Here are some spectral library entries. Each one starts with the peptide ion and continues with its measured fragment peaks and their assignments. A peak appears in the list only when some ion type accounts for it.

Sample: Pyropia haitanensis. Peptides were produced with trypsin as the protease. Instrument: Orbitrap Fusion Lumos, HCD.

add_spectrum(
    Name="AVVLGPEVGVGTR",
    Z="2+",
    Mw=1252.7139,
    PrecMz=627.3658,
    mz=[143.117,171.112,175.119,185.164,213.160,270.182,333.189,407.726,436.237,472.254,489.285,814.444,871.468,984.550,1083.611],
    intensity=[14,31,9,8,6,34,5,16,5,5,9,52,100,42,11],
    label=["a2","b2","y1","int. VL-CO","int. VL","b3","y3","y8++","y9++","y5-NH3","y5","y8","y9","y10","y11"]
)
Conf.: firm